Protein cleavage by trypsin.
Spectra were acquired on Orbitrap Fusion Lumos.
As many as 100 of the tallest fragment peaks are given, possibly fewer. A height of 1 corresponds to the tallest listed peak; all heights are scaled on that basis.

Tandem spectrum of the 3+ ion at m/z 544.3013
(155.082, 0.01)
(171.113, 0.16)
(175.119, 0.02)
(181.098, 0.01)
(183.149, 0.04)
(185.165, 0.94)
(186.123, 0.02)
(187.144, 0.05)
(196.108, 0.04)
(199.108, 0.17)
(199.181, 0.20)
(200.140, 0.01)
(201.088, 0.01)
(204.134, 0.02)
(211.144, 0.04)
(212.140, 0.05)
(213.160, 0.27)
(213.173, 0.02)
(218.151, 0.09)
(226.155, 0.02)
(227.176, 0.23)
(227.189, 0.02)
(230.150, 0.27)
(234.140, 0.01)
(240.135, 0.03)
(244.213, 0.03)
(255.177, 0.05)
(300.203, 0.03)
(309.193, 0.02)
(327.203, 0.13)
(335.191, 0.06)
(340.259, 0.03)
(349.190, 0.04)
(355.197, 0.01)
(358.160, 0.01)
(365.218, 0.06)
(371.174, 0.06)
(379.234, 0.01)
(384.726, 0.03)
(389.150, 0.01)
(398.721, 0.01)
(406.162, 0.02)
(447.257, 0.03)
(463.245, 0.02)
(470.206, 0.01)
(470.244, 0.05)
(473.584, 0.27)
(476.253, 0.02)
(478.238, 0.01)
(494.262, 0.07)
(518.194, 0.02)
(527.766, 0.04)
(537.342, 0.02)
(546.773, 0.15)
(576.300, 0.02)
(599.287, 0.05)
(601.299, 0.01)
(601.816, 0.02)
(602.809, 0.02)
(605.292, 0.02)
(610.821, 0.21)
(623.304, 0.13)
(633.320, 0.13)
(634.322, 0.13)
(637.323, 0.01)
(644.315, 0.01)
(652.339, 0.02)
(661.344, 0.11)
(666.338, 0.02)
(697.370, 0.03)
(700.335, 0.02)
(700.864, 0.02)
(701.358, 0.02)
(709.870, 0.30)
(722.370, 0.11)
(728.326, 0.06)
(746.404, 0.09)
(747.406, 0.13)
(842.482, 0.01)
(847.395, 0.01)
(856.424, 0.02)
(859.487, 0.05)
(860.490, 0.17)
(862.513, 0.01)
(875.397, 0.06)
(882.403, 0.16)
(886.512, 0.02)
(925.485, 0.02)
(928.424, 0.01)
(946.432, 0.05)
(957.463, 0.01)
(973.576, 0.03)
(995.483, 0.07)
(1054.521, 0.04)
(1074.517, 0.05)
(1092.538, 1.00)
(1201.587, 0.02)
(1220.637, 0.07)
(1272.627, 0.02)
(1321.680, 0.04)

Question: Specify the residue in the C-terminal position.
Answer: Lysine, symbol K.

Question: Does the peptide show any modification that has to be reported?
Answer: Yes, the peptide carries carbamidomethylation on C8.

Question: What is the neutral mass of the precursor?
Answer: The expression (m/z − 1.00728) × 3 evaluates to 1629.882 Da.

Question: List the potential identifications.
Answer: IVPTKPLC(cam)VEEFAK, confident

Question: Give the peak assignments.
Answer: 171.113 internal-PT-CO; 181.098 internal-PT-H2O; 183.149 internal-PL-CO; 185.165 a2; 199.108 internal-PT; 200.140 y2-H2O; 211.144 internal-PL; 212.140 internal-TK-H2O; 213.160 b2; 218.151 y2; 226.155 internal-KP; 230.150 internal-TK; 309.193 internal-PTK-H2O; 327.203 internal-PTK; 358.160 internal-VEE; 365.218 y3; 371.174 internal-PLC(cam); 389.150 internal-C(cam)VE; 406.162 internal-EEF; 470.244 internal-PLC(cam)V; 473.584 y12 3+; 476.253 y4-H2O; 494.262 y4; 518.194 internal-C(cam)VEE; 537.342 internal-PTKPL; 546.773 y9 2+; 599.287 internal-PLC(cam)VE; 601.816 y10-H2O 2+; 605.292 y5-H2O; 610.821 y10 2+; 623.304 y5; 652.339 y11-H2O 2+; 661.344 y11 2+; 697.370 internal-PTKPLC(cam); 700.864 y12-H2O 2+; 701.358 y12-NH3 2+; 709.870 y12 2+; 722.370 y6; 728.326 internal-PLC(cam)VEE; 882.403 y7; 995.483 y8; 1092.538 y9; 1220.637 y10; 1321.680 y11
Likely co-fragmented peptide: ILIIGESGVGK, charge 2, m/z 543.33; its peaks: 204.134 y2; 227.176 b2; 340.259 b3; 447.257 y5; 576.300 y6; 633.320 y7; 746.404 y8; 859.487 y9